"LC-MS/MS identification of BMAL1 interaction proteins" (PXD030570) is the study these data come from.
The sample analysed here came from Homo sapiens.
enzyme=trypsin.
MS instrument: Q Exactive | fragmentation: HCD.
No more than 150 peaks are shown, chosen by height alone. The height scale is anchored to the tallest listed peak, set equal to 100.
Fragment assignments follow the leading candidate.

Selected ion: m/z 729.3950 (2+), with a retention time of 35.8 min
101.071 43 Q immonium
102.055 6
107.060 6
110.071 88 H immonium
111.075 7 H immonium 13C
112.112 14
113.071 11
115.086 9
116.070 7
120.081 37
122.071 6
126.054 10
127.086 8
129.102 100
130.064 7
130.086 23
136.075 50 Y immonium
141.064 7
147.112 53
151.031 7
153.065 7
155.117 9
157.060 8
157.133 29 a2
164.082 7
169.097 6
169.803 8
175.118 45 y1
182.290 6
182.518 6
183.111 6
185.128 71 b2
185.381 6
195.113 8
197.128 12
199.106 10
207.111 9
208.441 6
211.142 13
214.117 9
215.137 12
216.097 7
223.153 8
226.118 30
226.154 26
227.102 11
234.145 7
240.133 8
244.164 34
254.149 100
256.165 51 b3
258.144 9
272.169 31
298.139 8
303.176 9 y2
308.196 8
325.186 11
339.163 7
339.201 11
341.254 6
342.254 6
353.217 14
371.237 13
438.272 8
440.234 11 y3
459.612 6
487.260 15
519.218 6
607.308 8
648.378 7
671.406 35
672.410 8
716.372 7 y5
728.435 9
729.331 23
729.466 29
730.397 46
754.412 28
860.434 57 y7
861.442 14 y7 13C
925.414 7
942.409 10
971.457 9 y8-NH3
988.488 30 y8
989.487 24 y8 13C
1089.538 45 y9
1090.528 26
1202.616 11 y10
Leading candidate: LAALTQGSYLHQR - 99%
PTMs: none | Formula: C64H104N20O19 | Cleavages seen: 9 of 12 | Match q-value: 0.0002 | Species: Homo sapiens